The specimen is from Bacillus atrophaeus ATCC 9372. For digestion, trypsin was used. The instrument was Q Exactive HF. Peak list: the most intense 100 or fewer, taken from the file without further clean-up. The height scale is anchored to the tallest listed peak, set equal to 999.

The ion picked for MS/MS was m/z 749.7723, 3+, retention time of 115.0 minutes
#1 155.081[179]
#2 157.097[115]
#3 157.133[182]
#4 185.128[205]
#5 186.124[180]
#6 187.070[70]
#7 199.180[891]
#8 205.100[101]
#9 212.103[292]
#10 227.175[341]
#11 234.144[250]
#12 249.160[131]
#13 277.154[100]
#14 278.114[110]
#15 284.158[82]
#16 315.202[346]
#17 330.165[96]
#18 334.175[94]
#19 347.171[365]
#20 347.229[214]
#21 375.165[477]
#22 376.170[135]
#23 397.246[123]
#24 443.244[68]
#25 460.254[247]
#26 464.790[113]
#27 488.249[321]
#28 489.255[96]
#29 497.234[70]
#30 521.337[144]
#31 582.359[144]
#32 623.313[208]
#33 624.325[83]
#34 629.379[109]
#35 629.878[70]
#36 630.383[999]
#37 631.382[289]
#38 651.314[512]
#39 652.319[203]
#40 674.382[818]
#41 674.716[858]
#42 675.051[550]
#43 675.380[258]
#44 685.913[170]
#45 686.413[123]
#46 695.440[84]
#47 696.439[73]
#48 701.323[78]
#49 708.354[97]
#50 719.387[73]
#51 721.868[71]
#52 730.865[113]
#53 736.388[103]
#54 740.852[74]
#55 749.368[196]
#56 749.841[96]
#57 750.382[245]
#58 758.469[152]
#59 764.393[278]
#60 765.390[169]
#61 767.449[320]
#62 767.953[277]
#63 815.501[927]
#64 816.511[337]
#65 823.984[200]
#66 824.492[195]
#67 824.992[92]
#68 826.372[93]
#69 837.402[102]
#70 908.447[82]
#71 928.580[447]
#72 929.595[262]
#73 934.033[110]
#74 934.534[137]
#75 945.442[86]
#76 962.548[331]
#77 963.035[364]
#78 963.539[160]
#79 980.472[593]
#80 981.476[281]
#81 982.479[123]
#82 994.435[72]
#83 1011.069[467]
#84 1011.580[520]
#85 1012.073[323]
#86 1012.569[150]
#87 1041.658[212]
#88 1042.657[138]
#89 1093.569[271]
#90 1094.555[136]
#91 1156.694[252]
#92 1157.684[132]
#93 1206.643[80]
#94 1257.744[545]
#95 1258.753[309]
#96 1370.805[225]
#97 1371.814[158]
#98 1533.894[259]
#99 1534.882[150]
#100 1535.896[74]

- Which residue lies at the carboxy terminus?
  Lysine [K].

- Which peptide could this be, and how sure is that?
  #1 ILPGGYLYLTDILGKPSVLSK (firm)

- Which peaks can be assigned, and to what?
  155.081 -> PG internal | 186.124 -> GK internal | 199.180 -> a2 | 212.103 -> PGG internal | 227.175 -> b2 | 234.144 -> y2 | 249.160 -> YL-28 internal | 277.154 -> YL internal | 278.114 -> GGY internal | 284.158 -> PSV internal | 330.165 -> LTD internal | 334.175 -> GYL internal | 347.229 -> y3 | 375.165 -> PGGY internal | 376.170 -> PGGY internal isotope | 397.246 -> PSVL internal | 464.790 -> y9(2+) | 488.249 -> PGGYL internal | 489.255 -> PGGYL internal isotope | 521.337 -> y10(2+) | 629.379 -> y12(2+) | 629.878 -> y12(2+) isotope | 630.383 -> y6 | 631.382 -> y6 isotope | 651.314 -> PGGYLY internal | 652.319 -> PGGYLY internal isotope | 674.382 -> y19(3+) | 674.716 -> y19(3+) isotope | 675.051 -> y19(3+) 2nd isotope | 675.380 -> y19(3+) 3rd isotope | 685.913 -> y13(2+) | 686.413 -> y13(2+) isotope | 758.469 -> y7 | 767.449 -> y14(2+) | 767.953 -> y14(2+) isotope | 815.501 -> y8 | 816.511 -> y8 isotope | 823.984 -> y15(2+) | 824.492 -> y15(2+) isotope | 824.992 -> y15(2+) 2nd isotope | 928.580 -> y9 | 934.033 -> y17(2+) | 934.534 -> y17(2+) isotope | 962.548 -> y18(2+) | 1011.069 -> y19(2+) | 1041.658 -> y10 | 1042.657 -> y10 isotope | 1156.694 -> y11 | 1206.643 -> b11 | 1257.744 -> y12 | 1258.753 -> y12 isotope | 1370.805 -> y13 | 1371.814 -> y13 isotope | 1533.894 -> y14